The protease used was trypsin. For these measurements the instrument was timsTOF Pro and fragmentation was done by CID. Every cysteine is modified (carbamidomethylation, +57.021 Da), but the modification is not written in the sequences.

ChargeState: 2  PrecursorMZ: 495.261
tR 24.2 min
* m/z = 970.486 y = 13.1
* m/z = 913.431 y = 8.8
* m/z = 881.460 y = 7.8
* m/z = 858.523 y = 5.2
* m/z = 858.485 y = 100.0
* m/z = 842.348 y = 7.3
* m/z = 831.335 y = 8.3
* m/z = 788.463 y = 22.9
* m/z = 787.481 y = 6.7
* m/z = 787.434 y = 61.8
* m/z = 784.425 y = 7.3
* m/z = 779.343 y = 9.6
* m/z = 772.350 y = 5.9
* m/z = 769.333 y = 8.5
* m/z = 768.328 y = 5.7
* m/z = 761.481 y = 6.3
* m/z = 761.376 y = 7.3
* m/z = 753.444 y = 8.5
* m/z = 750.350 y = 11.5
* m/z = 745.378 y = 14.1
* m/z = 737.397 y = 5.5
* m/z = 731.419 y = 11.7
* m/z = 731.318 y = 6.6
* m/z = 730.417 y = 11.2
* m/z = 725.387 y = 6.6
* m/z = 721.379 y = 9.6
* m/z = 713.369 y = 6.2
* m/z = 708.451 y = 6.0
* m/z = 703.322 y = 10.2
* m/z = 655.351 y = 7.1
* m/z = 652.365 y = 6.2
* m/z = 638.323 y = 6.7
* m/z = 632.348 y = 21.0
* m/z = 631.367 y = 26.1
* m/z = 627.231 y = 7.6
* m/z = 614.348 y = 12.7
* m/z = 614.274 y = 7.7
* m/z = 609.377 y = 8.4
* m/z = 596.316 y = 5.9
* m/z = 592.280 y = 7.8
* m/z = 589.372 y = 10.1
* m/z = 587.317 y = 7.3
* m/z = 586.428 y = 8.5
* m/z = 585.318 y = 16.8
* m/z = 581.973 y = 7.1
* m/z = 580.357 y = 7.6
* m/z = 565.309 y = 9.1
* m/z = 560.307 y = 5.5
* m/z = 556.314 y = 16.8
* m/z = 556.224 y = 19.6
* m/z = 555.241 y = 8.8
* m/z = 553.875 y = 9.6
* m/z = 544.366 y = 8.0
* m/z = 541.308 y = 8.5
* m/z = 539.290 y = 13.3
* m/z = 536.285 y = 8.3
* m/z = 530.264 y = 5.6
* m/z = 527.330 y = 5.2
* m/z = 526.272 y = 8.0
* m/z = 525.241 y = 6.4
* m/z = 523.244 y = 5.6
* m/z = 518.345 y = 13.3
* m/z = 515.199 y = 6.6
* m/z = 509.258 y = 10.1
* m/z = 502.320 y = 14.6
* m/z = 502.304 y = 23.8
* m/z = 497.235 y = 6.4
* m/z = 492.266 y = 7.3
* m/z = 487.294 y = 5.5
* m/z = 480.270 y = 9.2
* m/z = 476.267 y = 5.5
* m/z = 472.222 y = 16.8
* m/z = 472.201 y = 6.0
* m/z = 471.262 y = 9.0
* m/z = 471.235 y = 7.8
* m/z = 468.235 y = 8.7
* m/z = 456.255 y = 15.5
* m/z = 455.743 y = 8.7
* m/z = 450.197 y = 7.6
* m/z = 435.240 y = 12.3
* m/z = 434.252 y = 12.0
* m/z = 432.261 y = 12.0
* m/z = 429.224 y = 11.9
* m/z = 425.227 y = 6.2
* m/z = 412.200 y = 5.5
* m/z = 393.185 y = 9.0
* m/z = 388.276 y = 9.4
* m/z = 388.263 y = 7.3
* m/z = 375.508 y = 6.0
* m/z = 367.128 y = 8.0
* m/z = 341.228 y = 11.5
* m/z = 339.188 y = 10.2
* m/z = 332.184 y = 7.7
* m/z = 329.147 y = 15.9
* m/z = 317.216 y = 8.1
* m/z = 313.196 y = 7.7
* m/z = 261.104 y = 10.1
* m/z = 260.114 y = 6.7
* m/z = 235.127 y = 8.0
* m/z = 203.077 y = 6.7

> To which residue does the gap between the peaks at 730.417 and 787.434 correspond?
A difference of 57.017 is observed; it matches glycine (G), residue mass 57.021.

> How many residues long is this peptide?
10 residues in total.

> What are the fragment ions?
{"858.485": "y(9)", "787.434": "y(8)", "502.304": "y(5)", "730.417": "y(7)", "317.216": "y(3)", "388.263": "y(4)", "713.369": "y(7)-NH3"}

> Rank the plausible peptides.
  MAGVENALGK (confidence 0.98)

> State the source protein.
Small ribosomal subunit protein uS5c (rps5, P93014), residues 254 to 263 (not unique: other genes encoding it, 2).

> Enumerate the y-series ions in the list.
y3, y4, y5, y7, y8 and y9.

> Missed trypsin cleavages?
None were missed.

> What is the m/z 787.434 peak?
Ion: y(8). m/z: 787.434. Corresponds to the last 8 residues (GVENALGK), charge 1+.